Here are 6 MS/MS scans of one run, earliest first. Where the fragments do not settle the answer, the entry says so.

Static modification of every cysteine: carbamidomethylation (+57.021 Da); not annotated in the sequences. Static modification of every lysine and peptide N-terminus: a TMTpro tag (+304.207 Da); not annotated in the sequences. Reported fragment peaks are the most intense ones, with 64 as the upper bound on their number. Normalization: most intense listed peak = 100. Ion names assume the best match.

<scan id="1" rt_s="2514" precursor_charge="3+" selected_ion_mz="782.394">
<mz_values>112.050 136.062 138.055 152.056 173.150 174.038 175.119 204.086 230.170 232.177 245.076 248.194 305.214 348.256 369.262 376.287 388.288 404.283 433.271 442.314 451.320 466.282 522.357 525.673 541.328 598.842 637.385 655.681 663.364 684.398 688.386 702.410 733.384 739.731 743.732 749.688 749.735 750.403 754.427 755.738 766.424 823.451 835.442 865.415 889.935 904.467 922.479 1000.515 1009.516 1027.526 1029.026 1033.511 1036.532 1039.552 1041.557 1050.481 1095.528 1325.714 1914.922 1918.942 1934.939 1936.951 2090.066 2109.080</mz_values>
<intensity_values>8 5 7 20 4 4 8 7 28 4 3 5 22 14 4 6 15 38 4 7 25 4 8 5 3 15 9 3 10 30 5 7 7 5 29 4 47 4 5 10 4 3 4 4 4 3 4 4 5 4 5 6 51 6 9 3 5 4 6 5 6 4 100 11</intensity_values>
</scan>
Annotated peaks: 451.320 [y1 +K], 637.385 [y3 +GE], 766.424 [y4 +E], 369.262 [b1++ +K], 541.328 [b4++ +EQS], 598.842 [b5++ +D], 1325.714 [b6 +E], 663.364 [b6++], 835.442 [y5-H3PO4], 922.479 [y6-H3PO4], 749.735 [precursor-H3PO4+++], 305.214 [whole tag]
Candidate: KEQSDESS(+79.97)EGEK - moderate; alternatively KEQSDES(+79.97)SEGEK - very low
Source protein: Transcriptional regulator ATRX (Atrx, Q61687); Neutral mass: 2344.160 Da

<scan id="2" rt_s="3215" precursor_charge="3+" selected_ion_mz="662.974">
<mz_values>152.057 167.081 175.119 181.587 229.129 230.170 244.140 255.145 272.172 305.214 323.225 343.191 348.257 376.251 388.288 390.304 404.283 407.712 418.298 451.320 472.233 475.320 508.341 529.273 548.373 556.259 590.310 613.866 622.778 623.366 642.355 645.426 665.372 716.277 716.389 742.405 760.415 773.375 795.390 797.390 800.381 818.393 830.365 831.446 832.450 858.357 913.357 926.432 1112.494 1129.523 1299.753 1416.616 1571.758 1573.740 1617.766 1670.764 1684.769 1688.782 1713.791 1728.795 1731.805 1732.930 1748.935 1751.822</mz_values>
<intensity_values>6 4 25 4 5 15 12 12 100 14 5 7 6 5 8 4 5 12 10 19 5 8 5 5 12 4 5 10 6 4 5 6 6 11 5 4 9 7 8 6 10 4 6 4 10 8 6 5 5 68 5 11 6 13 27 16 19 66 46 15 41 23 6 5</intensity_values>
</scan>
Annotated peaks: 175.119 [y1 +R], 272.172 [y2 +P], 529.273 [y4 +QE], 343.191 [y5++ +R], 407.712 [y6++ +E], 472.233 [y7++ +E], 1129.523 [y9 +GE], 622.778 [y10++ +D], 418.298 [b1 +L], 475.320 [b2 +G], 255.145 [y2-NH3], 797.390 [y6-NH3], 926.432 [y7-NH3], 1112.494 [y9-NH3], 556.259 [y9-H2O++], 760.415 [b5-H3PO4], 1617.766 [b12-H3PO4], 390.304 [a1], 548.373 [a3], 305.214 [whole tag]
Candidate: LGTS(+79.97)DGEEERQEPR - moderate; alternatively LGT(+79.97)SDGEEERQEPR - very low
Source protein: tRNA methyltransferase 10 homolog A (Trmt10a, Q8C1Z8); Neutral mass: 1985.900 Da

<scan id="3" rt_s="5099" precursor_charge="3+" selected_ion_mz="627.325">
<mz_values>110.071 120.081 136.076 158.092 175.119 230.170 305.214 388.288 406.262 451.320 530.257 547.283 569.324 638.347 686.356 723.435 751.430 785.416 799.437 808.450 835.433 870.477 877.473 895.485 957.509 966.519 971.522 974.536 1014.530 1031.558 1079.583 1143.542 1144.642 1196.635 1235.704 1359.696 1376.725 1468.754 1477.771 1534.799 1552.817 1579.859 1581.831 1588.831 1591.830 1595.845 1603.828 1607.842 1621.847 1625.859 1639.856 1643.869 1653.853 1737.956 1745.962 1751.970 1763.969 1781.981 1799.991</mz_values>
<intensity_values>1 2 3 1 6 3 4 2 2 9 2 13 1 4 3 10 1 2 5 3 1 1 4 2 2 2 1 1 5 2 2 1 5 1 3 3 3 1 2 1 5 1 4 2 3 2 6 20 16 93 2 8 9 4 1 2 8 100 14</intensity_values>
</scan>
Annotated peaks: 175.119 [y1 +R], 547.283 [y5], 974.536 [y9], 1031.558 [y10 +G], 1144.642 [y11 +L], 406.262 [b1 +T], 569.324 [b2 +Y], 158.092 [y1-NH3], 530.257 [y5-NH3], 686.356 [y6-NH3], 799.437 [y7-NH3], 870.477 [y8-NH3], 957.509 [y9-NH3], 1014.530 [y10-NH3], 1376.725 [y13-H3PO4], 638.347 [b3-H3PO4], 751.430 [b4-H3PO4], 808.450 [b5-H3PO4], 895.485 [b6-H3PO4], 966.519 [b7-H3PO4], 1235.704 [b9-H3PO4], 136.076 [immonium Y], 305.214 [whole tag]
Candidate: TYS(+79.97)LGSALRPSTSR - very high
Intensity explained: 18%; Source protein: Vimentin (Vim, P20152); Neutral mass: 1878.953 Da

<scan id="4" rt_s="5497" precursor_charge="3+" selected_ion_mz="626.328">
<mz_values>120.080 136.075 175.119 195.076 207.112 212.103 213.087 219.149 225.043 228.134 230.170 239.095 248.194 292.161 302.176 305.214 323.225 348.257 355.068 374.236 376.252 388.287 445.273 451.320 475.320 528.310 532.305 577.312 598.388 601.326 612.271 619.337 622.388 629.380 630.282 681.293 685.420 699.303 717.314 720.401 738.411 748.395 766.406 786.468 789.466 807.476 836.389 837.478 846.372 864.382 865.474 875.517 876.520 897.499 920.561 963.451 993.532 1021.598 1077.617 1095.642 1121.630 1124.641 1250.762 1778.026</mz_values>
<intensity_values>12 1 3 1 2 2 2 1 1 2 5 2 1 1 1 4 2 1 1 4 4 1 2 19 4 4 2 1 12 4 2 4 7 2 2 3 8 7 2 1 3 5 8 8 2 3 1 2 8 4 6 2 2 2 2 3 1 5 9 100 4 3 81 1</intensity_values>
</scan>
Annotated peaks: 451.320 [y1 +K], 598.388 [y2 +F], 685.420 [y3 +S], 786.468 [y4 +T], 630.282 [b3 +S(+79.97)AS], 717.314 [b4 +S], 864.382 [b5 +F], 963.451 [b6 +V], 897.499 [y5-NH3], 445.273 [b2-H3PO4], 532.305 [b3-H3PO4], 612.271 [b3-H2O], 619.337 [b4-H3PO4], 699.303 [b4-H2O], 766.406 [b5-H3PO4], 846.372 [b5-H2O], 865.474 [b6-H3PO4], 993.532 [b7-H3PO4], 836.389 [a5], 120.080 [immonium F], 305.214 [whole tag]
Candidate: S(+79.97)ASSFVQTSFK - high
Intensity explained: 29%; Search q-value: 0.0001; Source protein: E3 SUMO-protein ligase RanBP2 (Ranbp2, Q9ERU9); Neutral mass: 1875.962 Da

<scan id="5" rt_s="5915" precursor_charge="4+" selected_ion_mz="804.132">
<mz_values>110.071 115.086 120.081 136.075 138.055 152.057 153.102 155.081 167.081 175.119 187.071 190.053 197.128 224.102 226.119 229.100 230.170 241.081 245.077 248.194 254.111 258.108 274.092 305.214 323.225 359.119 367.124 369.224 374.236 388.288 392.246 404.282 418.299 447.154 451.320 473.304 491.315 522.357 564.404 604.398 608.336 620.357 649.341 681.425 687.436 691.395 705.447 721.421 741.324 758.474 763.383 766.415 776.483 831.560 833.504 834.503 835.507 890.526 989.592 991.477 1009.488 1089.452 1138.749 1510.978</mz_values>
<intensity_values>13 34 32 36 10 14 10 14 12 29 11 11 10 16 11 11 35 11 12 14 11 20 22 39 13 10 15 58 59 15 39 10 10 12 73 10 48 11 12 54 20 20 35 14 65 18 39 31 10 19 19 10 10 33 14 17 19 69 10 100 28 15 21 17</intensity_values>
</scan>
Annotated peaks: 175.119 [y1 +R], 369.224 [y3 +PP], 1089.452 [y9], 392.246 [b1 +S], 491.315 [b2 +V], 604.398 [b3 +L], 705.447 [b4 +T], 776.483 [b5 +A], 833.504 [b6 +G], 890.526 [b7 +G], 989.592 [b8 +V], 649.341 [y6-H3PO4], 763.383 [y7-H3PO4], 991.477 [y9-H3PO4], 473.304 [b2-H2O], 687.436 [b4-H2O], 758.474 [b5-H2O], 187.071 [int GE], 197.128 [int VP], 229.100 [int PM], 245.077 [int DE], 359.119 [int DEN], 136.075 [immonium Y], 305.214 [whole tag]
Candidate: SVLTAGGVSGEELDENYVPMNPNS(+79.97)PPR - very high
Intensity explained: 50%; Source protein: GRB2-associated-binding protein 1 (Gab1, Q9QYY0); Neutral mass: 3212.499 Da

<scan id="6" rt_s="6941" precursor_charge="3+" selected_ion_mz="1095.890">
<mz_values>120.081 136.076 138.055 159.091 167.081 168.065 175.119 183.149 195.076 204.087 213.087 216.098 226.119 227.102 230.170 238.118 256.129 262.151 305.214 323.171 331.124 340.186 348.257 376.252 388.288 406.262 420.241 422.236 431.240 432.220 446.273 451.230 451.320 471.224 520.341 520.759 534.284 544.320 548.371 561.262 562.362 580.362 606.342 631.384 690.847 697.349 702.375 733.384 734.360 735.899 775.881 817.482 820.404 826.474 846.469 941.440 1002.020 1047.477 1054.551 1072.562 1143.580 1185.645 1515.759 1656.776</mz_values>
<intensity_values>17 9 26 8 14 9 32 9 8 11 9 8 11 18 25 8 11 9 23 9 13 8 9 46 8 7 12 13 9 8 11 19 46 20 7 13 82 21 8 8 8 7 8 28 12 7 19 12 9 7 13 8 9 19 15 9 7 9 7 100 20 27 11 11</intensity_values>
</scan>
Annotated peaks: 175.119 [y1 +R], 262.151 [y2 +S], 446.273 [y4 +AL], 733.384 [y7 +ASE], 846.469 [y8 +I], 1072.562 [y10 +PE], 1185.645 [y11 +I], 1515.759 [y14 +SQD], 406.262 [b1 +T], 562.362 [b2 +R], 941.440 [b5 +S(+79.97)PD], 471.224 [b5++], 520.759 [b6++ +V], 1054.551 [y10-H2O], 631.384 [b3-H3PO4], 422.236 [b5-H3PO4++], 690.847 [b10-H2O++], 734.360 [b11-H2O++], 820.404 [b13-H2O++], 1002.020 [b17-H3PO4++], 331.124 [int SQD], 340.186 [int IPE], 305.214 [whole tag]
Candidate: TRS(+79.97)PDVISSASTALSQDIPEIASEALSR - high
Intensity explained: 39%; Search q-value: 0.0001; Source protein: Enhancer of mRNA-decapping protein 4 (Edc4, Q3UJB9); Neutral mass: 3284.648 Da

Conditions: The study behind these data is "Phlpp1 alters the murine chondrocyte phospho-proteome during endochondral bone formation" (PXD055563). Species of origin: Mus musculus. Sample details: material: chondrocytes; extract: phosphopeptide enriched (Fe-NTA); fraction: 05. Peptides were produced with trypsin as the protease. Run on Orbitrap Fusion Lumos.